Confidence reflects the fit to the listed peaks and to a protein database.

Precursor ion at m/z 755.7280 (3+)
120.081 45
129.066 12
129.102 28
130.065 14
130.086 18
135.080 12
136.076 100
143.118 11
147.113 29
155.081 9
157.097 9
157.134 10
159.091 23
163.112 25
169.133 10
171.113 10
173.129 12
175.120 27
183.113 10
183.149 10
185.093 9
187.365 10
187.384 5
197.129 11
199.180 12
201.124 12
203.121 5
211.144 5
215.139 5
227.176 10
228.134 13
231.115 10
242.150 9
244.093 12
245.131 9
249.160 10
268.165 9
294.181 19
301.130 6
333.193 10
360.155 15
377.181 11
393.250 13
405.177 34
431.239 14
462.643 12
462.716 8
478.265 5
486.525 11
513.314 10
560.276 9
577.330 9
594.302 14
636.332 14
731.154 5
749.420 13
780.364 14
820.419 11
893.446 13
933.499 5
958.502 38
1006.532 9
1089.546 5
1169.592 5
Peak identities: 147.113 (y1 +K); 294.181 (y2 +F); 431.239 (y3 +H); 594.302 (y4 +Y); 780.364 (y6 +AD); 893.446 (y7 +L); 1006.532 (y8 +L); 1169.592 (y9 +Y); 185.093 (b2 +PS); 478.265 (b5 +PPV); 577.330 (b6 +V); 820.419 (b8 +NE); 933.499 (b9 +L); 129.102 (y1-H2O); 130.086 (y1-NH3); 157.097 (a2); 393.250 (PPVV internal); 636.332 (PPVVNE internal); 120.081 (imm F); 136.076 (imm Y)
Candidate: PSPPVVNELYYLLADYHFK
Match confidence: 99%
PTMs: none | Theoretical neutral mass: 2264.1518 Da | Precursor mass error: +4.6 ppm | Backbone bonds with an ion: 13 of 18 | Protein: Calcineurin-binding protein cabin-1 (CABIN1, Q9Y6J0) | Organism: Homo sapiens

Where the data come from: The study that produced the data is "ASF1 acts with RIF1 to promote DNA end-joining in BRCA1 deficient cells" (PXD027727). The sample originates from Homo sapiens. The sample: strain: HEK293T; material: cells; genotype: overexpression of SFB-tagged ASF1B; treatment: bait: SFB-ASF1B; extract: tandem affinity purification. The peptides result from digestion with trypsin. How were the spectra acquired? On Q Exactive HF, using HCD.